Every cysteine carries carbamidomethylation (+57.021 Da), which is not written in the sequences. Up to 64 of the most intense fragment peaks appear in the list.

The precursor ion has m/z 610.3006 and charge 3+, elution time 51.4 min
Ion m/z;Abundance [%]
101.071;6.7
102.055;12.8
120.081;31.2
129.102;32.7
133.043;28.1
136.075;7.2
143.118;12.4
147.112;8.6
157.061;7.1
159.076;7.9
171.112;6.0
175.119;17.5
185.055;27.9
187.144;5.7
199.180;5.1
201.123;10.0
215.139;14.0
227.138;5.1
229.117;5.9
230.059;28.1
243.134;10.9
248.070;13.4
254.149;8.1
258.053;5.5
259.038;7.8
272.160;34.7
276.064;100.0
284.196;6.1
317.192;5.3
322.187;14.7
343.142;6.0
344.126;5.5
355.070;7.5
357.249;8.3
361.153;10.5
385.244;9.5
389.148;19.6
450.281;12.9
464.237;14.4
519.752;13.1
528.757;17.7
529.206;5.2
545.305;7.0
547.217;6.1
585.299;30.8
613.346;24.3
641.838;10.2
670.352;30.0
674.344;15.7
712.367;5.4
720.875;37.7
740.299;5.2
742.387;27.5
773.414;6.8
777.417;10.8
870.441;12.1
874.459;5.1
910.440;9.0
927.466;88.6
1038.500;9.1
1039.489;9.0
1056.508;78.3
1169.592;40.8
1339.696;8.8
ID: CDITGLLEGQEYKFR
Chance of being right: 99%
Runners-up: -
Elemental formula: C80H125N21O26S; Share of listed intensity explained: 82%; Bonds covered: 13 of 14; Protein match: Titin (TTN, Q8WZ42); Residues: 16181-16195; Taxon: Homo sapiens; Residues the ladder does not order: C1-D2
Fragment assignments:
- 101.071: immonium Q
- 102.055: immonium E
- 120.081: immonium F
- 133.043: a1
- 136.075: immonium Y
- 143.118: internal GL-CO
- 159.076: internal TG
- 171.112: internal GL
- 175.119: y1
- 187.144: internal IT-CO
- 201.123: internal DI-CO
- 215.139: internal IT
- 229.117: internal DI
- 243.134: internal LE
- 248.070: a2
- 254.149: internal ITG-H2O
- 258.053: b2-H2O
- 272.160: internal ITG
- 276.064: b2
- 284.196: internal GLL
- 322.187: y2
- 361.153: a3
- 385.244: internal ITGL
- 389.148: b3
- 450.281: y3
- 464.237: y7++
- 519.752: y8-H2O++
- 528.757: y8++
- 529.206: b5-H2O
- 547.217: b5
- 585.299: y9++
- 613.346: y4
- 641.838: y10++
- 670.352: y11++
- 712.367: y12-NH3++
- 720.875: y12++
- 742.387: y5
- 777.417: y13++
- 870.441: y6
- 910.440: y7-NH3
- 927.466: y7
- 1038.500: y8-H2O
- 1039.489: y8-NH3
- 1056.508: y8
- 1169.592: y9
- 1339.696: y11

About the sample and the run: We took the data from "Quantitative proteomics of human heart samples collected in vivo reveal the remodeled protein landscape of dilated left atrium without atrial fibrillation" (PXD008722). Sampled organism(s): Homo sapiens. Recorded for this sample: material: right atrium biopsy; clinical group: mitral valve regurgitation; fraction: 9. Cleavage enzyme: trypsin. The fragmentation method was HCD, and the measurements were made on Q Exactive.